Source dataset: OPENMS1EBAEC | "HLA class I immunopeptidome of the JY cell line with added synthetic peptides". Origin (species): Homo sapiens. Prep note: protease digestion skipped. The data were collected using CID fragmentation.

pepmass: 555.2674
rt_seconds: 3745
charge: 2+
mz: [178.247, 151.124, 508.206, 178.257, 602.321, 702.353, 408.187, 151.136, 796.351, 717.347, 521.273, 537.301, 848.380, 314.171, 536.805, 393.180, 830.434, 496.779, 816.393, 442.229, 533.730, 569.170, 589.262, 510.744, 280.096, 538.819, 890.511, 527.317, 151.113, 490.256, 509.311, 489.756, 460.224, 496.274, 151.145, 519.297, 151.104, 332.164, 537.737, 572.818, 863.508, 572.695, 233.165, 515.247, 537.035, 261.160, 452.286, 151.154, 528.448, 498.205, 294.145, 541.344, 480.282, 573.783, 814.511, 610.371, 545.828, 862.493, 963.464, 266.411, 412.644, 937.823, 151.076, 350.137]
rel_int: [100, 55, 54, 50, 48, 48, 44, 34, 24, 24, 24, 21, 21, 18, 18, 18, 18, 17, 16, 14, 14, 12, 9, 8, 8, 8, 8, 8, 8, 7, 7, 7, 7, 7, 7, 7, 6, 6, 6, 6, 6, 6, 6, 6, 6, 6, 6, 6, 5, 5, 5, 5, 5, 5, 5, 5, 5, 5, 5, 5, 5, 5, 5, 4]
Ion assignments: 294.15 [y3+ +FGA], 408.19 [y4+ +N], 521.27 [y5+ +L], 332.16 [b3+ +AM(ox)L], 460.22 [b4+ +Q], 589.26 [b5+ +E], 702.35 [b6+ +L], 816.39 [b7+ +N], 963.46 [b8+ +F]
Proposed peptide: AM(ox)LQELNFGA (confidence 99%)
Calculated mass: 1108.5223 Da; Explained intensity: 17%; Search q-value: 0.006; Protein match: Protein arginine N-methyltransferase 5 (PRMT5, O14744); Residues: 106-115; Taxon: Homo sapiens; Stretches of unproven order: A1-L3, G9-A10